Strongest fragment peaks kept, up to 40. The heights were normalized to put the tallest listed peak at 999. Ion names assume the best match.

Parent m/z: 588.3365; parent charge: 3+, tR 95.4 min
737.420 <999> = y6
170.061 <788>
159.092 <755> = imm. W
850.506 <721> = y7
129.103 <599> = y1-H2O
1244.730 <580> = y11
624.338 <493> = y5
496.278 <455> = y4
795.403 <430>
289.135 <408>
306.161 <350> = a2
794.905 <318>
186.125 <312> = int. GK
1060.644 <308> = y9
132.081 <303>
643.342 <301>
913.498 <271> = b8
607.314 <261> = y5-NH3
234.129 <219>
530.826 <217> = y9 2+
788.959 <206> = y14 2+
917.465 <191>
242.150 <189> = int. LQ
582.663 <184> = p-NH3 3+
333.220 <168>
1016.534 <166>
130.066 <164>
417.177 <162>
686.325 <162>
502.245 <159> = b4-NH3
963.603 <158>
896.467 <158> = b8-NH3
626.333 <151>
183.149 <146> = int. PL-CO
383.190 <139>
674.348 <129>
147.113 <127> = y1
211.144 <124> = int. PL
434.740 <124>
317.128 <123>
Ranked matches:
1. WFGKPSPLLLQYSVK | 99%
Modified residues: none
Calculated monoisotopic mass: 1761.9818 Da
Intensity explained: 62%
Protein: Polycomb group RING finger protein 1 (PCGF1, Q9BSM1)
Protein's organism: Homo sapiens
Order not fixed by the main ion series: F2-K4, P5-S6, P7-L8, Y12-V14

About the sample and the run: Source species: Homo sapiens. The sample: treatment: SP1 motif DNA; method: label-free; reduction/alkylation: TCEP and MMTS. Cleaved with trypsin. Fragmentation used: HCD.